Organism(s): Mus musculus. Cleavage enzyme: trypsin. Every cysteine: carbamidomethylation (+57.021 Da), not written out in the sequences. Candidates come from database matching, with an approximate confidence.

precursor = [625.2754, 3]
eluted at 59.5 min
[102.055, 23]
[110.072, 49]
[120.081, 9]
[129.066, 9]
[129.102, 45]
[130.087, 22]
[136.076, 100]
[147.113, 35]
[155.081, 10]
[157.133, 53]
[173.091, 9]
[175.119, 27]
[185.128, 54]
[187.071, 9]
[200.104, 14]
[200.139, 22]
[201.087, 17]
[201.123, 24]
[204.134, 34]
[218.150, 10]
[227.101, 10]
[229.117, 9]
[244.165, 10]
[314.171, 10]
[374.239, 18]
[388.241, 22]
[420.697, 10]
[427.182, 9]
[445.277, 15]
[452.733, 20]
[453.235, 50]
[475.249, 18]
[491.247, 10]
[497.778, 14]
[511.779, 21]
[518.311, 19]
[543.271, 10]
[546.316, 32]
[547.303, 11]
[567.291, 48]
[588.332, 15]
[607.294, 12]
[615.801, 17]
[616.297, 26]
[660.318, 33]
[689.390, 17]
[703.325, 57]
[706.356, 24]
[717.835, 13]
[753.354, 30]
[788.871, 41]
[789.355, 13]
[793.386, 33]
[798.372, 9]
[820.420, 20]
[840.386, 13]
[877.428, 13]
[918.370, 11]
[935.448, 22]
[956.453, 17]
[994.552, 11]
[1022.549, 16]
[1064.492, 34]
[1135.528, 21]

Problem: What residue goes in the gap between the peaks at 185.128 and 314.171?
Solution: The separation is 129.043, consistent with glutamate (E) at residue mass 129.043.

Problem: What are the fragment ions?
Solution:
mz,ion
147.113,y1
204.134,y2
374.239,y4
445.277,y5
706.356,y7
793.386,y8
956.453,y9
185.128,b2
314.171,b3
918.370,b9
129.102,y1-H2O
130.087,y1-NH3
157.133,a2
102.055,imm(E)
136.076,imm(Y)

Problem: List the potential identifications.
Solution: IAEESDSGEYSCTAGIGK, 0.99

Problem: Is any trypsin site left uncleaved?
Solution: None were missed.

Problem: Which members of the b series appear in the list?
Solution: b2, b3 and b9.